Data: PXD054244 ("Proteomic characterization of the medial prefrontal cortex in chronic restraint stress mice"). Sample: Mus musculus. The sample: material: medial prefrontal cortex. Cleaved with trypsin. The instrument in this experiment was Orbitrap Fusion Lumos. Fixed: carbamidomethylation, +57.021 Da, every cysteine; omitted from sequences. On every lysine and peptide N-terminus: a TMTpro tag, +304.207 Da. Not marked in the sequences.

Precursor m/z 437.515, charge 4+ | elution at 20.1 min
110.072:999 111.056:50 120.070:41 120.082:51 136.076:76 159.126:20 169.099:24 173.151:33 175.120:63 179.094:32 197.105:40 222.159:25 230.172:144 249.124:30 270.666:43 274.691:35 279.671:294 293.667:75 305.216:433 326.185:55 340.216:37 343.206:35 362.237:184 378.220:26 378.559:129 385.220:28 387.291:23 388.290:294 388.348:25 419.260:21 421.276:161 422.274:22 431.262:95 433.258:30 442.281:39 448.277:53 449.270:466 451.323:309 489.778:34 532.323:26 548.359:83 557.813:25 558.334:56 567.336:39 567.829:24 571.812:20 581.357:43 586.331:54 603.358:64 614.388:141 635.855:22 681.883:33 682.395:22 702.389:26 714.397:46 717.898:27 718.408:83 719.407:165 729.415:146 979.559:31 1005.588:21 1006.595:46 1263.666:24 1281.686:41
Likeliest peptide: GSHKDYK
Confidence: 0.99
Chemical formula: C60[13C]21H130N14[15N]6O21
Backbone bonds with an ion: 6 of 6
From protein: [F-actin]-monooxygenase MICAL3 (Mical3, Q8CJ19)
Organism: Mus musculus
Residues the ladder does not order: none
Fragment assignments: 110.072 imm H, 136.076 imm Y, 293.667 b3++, 305.216 whole tag, 340.216 b4+++, 362.237 b1+, 378.559 b5+++, 421.276 a2+, 431.262 b2-H2O+, 433.258 precursor-NH3++++, 449.270 b2+, 451.323 y1+, 558.334 a3+, 567.336 b5++, 581.357 y4++, 586.331 b3+, 614.388 y2+, 729.415 y3+